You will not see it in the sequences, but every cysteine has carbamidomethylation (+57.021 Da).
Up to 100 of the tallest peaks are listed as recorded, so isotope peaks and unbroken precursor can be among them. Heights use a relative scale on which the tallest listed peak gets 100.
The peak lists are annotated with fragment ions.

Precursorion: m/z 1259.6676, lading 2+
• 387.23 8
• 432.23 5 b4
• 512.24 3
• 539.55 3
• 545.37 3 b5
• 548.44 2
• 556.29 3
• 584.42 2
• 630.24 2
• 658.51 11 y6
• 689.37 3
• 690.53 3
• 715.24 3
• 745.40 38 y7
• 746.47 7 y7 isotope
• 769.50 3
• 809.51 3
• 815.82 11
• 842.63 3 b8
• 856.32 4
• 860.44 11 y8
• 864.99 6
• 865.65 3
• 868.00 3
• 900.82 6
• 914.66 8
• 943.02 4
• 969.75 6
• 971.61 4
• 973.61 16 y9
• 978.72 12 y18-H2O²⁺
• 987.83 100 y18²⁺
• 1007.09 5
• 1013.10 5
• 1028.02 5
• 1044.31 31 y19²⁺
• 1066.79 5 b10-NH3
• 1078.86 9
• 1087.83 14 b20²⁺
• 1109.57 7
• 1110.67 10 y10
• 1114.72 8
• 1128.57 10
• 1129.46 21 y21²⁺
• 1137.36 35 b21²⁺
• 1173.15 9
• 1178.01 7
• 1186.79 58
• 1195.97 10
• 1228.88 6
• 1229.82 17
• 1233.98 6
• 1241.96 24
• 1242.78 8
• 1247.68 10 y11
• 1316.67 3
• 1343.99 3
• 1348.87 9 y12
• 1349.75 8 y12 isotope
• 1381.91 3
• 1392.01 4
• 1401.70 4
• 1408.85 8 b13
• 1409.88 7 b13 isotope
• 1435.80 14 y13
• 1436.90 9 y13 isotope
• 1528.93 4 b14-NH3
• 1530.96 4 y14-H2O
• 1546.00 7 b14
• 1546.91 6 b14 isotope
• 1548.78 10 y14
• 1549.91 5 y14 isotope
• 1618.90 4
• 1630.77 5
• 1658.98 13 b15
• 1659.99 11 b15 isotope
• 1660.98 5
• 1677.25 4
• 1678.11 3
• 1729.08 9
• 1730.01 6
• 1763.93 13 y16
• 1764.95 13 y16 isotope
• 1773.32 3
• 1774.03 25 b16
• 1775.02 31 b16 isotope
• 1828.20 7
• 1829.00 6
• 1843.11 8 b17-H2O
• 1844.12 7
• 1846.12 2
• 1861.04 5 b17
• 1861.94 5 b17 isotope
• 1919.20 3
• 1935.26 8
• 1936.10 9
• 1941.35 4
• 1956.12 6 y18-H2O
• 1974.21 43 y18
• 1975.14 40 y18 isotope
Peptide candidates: {"FNGIIPISQLSTHHIDSPSEVVK": "very high"}
Modifications: none
Precursor error: -0.8 ppm
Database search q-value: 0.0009
Source protein: Small ribosomal subunit protein bS1 (rpsA, Q99U14)
Organism: Staphylococcus aureus
Measured neutral mass: 2517.321 Da
Stretches of unproven order: F1-N2, G3-I4, P6-I7, P18-E20, V22-K23

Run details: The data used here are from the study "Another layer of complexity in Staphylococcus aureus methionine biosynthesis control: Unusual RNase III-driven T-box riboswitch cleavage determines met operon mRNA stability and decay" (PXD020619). The sample was sourced from Staphylococcus aureus subsp. aureus str. Newman. Protein digestion was performed with trypsin. Low-resolution MS/MS; allow 0.5 m/z on fragment masses.